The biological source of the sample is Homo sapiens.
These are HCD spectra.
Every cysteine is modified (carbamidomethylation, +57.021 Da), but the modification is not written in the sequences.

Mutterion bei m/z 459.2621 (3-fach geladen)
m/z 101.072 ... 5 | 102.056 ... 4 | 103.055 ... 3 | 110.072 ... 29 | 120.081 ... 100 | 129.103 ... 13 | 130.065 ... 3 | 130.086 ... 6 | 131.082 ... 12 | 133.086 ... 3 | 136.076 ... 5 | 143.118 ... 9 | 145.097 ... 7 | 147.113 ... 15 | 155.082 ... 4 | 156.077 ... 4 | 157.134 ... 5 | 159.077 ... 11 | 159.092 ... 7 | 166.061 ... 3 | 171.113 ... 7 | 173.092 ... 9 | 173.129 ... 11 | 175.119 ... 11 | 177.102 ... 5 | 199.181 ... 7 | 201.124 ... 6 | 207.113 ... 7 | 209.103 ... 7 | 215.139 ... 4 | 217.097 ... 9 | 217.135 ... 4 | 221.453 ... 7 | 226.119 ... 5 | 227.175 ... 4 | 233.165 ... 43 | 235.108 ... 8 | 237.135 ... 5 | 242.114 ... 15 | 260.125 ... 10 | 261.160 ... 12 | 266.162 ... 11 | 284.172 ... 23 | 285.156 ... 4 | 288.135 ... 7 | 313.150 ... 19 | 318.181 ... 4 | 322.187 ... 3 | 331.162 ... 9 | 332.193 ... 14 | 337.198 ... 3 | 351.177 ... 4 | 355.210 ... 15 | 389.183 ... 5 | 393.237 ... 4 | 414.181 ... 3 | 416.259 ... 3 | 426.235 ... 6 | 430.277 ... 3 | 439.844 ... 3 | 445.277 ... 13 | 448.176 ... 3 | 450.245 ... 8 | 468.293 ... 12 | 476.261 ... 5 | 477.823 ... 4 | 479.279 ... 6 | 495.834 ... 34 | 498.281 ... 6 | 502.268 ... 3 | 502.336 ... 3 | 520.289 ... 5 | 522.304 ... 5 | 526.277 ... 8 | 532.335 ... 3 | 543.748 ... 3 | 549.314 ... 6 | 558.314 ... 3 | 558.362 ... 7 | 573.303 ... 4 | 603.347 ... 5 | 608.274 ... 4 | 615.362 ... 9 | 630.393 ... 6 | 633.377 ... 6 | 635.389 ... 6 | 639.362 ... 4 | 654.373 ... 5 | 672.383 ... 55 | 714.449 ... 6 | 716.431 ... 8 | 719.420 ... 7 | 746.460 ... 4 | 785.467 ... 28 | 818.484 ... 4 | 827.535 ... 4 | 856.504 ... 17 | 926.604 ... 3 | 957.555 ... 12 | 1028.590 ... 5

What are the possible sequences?
IFSATALGFLAHK
Estimated probability: 99%
Competing matches: nothing close

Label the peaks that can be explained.
immonium H = 110.072, immonium F = 120.081, y1-H2O+ = 129.103, y1-NH3+ = 130.086, internal-SA-CO = 131.082, internal-LG-CO = 143.118, internal-AT-CO = 145.097, y1+ = 147.113, internal-AT-H2O = 155.082, internal-SA = 159.077, internal-LG = 171.113, internal-AT = 173.092, internal-FS-CO = 207.113, internal-AH = 209.103, internal-FS-H2O = 217.097, a2+ = 233.165, internal-FS = 235.108, internal-SAT-H2O = 242.114, internal-SAT = 260.125, b2+ = 261.160, y2-H2O+ = 266.162, y2+ = 284.172, internal-LGF = 318.181, internal-LAH = 322.187, internal-SATA = 331.162, y3-H2O+ = 337.198, y3+ = 355.210, y7++ = 393.237, y4+ = 468.293, y9++ = 479.279, b5-H2O+ = 502.268, y11-H2O++ = 549.314, y11++ = 558.314, b6-H2O+ = 573.303, y5+ = 615.362, y6+ = 672.383, y7+ = 785.467, y8+ = 856.504, y9+ = 957.555, y10+ = 1028.590
Another precursor seems to contribute: VNVHVLGVLLGQK (3+, m/z 459.29): y3+ = 332.193, y4+ = 445.277, b4+ = 450.245, y5+ = 558.362, y7+ = 714.449, b7+ = 719.420, b8+ = 818.484, y8+ = 827.535, y9+ = 926.604